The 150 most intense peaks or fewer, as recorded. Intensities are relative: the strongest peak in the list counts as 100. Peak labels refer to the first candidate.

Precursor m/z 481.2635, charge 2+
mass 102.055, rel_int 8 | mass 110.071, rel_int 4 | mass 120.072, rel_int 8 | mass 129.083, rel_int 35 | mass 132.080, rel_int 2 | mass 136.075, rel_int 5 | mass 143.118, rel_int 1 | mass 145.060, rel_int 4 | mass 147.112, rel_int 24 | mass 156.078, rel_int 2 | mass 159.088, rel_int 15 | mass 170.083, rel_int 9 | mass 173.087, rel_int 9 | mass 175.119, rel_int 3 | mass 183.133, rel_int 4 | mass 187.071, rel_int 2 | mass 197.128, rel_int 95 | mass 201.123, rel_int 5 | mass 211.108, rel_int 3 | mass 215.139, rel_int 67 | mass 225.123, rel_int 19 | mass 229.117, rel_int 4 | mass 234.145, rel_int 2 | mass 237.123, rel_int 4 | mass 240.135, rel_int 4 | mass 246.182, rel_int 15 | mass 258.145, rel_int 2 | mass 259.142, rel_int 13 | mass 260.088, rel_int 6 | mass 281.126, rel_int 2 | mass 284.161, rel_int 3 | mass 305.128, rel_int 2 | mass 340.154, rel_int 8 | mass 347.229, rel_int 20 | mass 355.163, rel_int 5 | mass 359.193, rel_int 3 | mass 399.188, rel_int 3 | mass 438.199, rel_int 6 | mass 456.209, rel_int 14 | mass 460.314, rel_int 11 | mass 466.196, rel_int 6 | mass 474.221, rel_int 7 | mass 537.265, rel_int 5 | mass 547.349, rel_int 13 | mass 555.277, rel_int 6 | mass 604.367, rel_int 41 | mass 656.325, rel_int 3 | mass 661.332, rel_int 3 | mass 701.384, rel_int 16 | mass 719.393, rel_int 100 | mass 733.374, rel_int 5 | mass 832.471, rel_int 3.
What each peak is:
- a1, 102.055
- GS internal, 145.060
- y1, 147.112
- SL internal, 201.123
- a2, 215.139
- b2-18, 225.123
- ID internal, 229.117
- GSL-18 internal, 240.135
- y2, 246.182
- GSL internal, 258.145
- DGS internal, 260.088
- b3-18, 340.154
- y3, 347.229
- GSLT internal, 359.193
- y4, 460.314
- y5, 547.349
- y6, 604.367
- y7-18, 701.384
- y7, 719.393
- y8, 832.471
First choice: EIDGSLTVK (0.99)
Modified residues: none
Calculated monoisotopic mass: 960.5128 Da
Precursor error: -0.3 ppm
Share of listed intensity explained: 57%
Cleavage: one end was not made by the enzyme

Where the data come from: Peptides were generated by digestion with trypsin.